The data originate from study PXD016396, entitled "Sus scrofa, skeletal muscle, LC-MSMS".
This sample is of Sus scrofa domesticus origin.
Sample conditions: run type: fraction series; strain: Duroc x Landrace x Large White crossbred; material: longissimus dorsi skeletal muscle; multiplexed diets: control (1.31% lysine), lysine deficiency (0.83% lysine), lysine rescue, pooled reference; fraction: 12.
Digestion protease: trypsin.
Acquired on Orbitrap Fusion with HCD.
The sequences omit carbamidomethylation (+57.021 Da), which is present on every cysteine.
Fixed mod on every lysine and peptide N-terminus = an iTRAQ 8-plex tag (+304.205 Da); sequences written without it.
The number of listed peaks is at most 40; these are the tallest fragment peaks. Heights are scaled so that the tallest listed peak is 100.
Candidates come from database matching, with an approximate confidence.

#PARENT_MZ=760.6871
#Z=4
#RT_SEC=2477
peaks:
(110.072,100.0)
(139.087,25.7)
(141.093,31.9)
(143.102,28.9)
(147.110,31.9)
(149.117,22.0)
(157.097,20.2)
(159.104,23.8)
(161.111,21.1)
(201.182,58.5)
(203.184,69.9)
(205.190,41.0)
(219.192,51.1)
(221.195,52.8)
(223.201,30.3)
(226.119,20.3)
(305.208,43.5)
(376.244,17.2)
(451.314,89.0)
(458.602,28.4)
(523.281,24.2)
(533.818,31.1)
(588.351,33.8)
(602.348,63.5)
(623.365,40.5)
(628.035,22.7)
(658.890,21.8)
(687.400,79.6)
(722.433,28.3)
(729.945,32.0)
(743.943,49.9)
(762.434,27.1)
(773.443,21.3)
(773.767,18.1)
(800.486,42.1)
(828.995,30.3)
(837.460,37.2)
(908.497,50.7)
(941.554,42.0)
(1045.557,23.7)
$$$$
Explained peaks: 110.072 = imm H, 157.097 = internal-VG, 226.119 = internal-PQ, 376.244 = b1, 451.314 = y1, 458.602 = b7(3+), 523.281 = y7(2+), 533.818 = b4(2+), 602.348 = b5(2+), 623.365 = y3, 628.035 = b12(3+), 658.890 = b6(2+), 687.400 = b7(2+), 722.433 = y4, 743.943 = b8(2+), 773.443 = b16(3+), 800.486 = b9(2+), 828.995 = b10(2+), 837.460 = y5, 908.497 = y6, 941.554 = b12(2+), 1045.557 = y7
Leading candidate: AKEEHLGILGPQLHADVGDK 0.99
Theoretical neutral mass: 3038.7281 Da; Share of listed intensity explained: 58%; Backbone bonds with an ion: 15 of 19; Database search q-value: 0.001; Observed mass: 3038.719 Da